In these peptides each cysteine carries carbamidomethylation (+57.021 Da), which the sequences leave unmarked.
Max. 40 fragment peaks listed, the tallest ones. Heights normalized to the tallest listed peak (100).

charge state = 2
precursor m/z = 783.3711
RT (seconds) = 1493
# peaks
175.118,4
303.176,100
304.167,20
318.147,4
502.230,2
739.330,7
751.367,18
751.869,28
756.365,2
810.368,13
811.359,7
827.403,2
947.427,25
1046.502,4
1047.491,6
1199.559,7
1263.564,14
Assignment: GLM[Oxidation]TTVHAYTGDQR (prob. 99%)
PTMs: oxidation on M3
Formula: C65H104N20O23S
Error: -1.8 ppm
Matched intensity: 87%
Bond coverage: 7 of 13
Residues whose order the peaks leave open: G1-M3, Y9-D12
Peak identities: y1 = 175.118, y2 = 303.176, b3 = 318.147, b5-H2O = 502.230, y6 = 739.330, p-CH4SO^2 = 751.367, p-CH4SO^2 isotope = 751.869, b7 = 756.365, y7 = 810.368, b8 = 827.403, y8 = 947.427, y9 = 1046.502, b12-CH4SO = 1199.559, b12 = 1263.564

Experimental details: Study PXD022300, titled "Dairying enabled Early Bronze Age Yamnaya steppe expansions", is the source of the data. The sample: organism: Homo sapiens; material: dental calculus (ancient). Proteins were digested with trypsin. Spectrometer: Q Exactive HF.